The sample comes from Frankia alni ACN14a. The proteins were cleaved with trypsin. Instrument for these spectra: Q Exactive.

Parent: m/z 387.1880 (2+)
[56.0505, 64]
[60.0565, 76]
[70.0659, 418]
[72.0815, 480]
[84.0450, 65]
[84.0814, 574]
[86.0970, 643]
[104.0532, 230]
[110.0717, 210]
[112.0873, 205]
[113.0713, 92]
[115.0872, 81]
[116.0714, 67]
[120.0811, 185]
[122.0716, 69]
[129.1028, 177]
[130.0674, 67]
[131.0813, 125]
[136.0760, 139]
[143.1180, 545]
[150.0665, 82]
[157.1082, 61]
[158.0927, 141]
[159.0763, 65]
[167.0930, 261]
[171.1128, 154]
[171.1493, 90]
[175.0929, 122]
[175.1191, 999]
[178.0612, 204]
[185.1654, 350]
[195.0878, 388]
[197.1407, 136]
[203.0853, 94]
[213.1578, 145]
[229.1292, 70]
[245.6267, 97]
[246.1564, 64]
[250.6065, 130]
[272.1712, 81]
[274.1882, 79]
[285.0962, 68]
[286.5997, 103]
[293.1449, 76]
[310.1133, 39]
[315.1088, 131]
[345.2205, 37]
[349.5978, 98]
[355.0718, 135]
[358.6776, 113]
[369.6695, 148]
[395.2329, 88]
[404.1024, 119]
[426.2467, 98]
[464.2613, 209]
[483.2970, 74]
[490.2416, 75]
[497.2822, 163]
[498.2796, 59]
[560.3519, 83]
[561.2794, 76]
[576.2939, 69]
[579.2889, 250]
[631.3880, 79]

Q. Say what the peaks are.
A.
Imm-H 110.07
Imm-R-NH3 112.09
Imm-F 120.08
y1-H2O 157.11
y1-NH3 158.09
a2 167.09
y1 175.12
b2 195.09
y2-NH3 229.13
y2 246.16
b3 310.11
y6^2 358.68
y4 464.26
y5-H2O 561.28
y5 579.29

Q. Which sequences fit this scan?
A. GHDAFAR [very strong]

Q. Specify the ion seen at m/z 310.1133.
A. You are looking at b3 at m/z 310.1133, which corresponds to the first 3 residues (GHD), charge 1+.

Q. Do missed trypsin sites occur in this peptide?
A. There are none.